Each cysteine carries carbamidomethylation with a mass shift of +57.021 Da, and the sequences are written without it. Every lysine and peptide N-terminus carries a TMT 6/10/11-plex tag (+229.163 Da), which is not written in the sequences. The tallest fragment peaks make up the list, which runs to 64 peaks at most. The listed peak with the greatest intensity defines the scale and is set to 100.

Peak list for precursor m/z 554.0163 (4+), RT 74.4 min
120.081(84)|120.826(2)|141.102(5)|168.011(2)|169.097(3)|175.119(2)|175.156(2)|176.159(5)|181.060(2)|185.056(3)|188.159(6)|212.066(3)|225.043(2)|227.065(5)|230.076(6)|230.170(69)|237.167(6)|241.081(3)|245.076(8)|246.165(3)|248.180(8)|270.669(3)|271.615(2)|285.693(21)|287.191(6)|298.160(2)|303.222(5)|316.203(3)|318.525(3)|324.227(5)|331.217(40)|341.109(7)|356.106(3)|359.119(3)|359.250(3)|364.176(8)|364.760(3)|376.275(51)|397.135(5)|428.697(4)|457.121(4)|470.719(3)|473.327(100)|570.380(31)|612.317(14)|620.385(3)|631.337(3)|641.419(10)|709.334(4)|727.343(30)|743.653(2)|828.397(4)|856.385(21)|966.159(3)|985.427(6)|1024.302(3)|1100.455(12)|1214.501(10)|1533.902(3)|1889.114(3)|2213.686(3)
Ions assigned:
  376.275 y1+ +K
  473.327 y2+ +P
  237.167 y2++
  570.380 y3+ +P
  285.693 y3++
  641.419 y4+ +A
  331.217 b1+ +T
  359.250 y1-NH3+
  612.317 b4-H3PO4+
  727.343 b5-H3PO4+
  856.385 b6-H3PO4+
  985.427 b7-H3PO4+
  1100.455 b8-H3PO4+
  1214.501 b9-H3PO4+
  303.222 a1+
  141.102 int. AP-CO
  169.097 int. AP
  227.065 int. DE-H2O
  230.076 int. DN
  245.076 int. DE
  341.109 int. EDN-H2O
  359.119 int. EDN
  120.081 F immonium
  230.170 intact tag
Peptide call: TPS(+79.97)DDEEDNLFAPPK (prob. 0.98)
Modifications: phosphorylation on S3
Theoretical neutral mass: 2212.0343 Da
Precursor mass error: +0.8 ppm
Intensity explained: 81%
Bond coverage: 5 of 14
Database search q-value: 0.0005
Residues the ladder does not order: P2-F11

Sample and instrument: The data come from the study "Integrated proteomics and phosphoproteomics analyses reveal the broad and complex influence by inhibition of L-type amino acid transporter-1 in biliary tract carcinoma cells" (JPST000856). The material is from Homo sapiens. The sample: strain: KKU-100; material: biliary tract cancer cells; extract: IMAC phosphopeptide enrichment. The sample was digested using trypsin. Tandem mass spectra were obtained on Q Exactive.